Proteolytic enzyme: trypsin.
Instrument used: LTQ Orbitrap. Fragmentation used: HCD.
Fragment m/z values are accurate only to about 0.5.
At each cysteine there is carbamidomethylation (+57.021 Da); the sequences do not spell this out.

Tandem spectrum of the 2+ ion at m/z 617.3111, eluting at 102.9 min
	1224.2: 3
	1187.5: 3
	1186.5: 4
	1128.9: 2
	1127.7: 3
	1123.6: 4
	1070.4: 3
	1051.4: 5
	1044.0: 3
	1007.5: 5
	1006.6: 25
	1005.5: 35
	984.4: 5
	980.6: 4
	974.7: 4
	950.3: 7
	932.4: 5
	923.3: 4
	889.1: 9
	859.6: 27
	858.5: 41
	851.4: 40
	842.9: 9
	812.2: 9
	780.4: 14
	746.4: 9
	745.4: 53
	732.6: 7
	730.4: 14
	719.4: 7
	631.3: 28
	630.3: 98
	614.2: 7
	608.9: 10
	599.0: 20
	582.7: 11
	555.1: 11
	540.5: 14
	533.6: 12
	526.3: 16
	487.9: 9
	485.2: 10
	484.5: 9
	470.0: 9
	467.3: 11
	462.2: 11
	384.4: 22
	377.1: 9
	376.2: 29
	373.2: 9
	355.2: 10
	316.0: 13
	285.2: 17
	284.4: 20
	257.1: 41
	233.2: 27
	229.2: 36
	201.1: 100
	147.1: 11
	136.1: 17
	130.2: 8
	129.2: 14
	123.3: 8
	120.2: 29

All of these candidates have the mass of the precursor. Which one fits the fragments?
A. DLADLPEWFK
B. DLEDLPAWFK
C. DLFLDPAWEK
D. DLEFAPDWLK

The answer is DLFLDPAWEK, option C. The number of matched b and y ions is 5 for A, 3 for B, 11 for C and 4 for D.

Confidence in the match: firm
Interpreted peaks:
| m/z | ion |
|---|---|
| 147.1 | y1 |
| 462.2 | y3 |
| 630.3 | y5 |
| 316.0 | y5^2 |
| 745.4 | y6 |
| 373.2 | y6^2 |
| 858.5 | y7 |
| 1005.5 | y8 |
| 229.2 | b2 |
| 376.2 | b3 |
| 129.2 | y1-18 |
| 201.1 | a2 |
| 120.2 | immonium F |
| 377.1 | b3 M+1 |
| 631.3 | y5 M+1 |
| 746.4 | y6 M+1 |
| 859.6 | y7 M+1 |
| 1006.6 | y8 M+1 |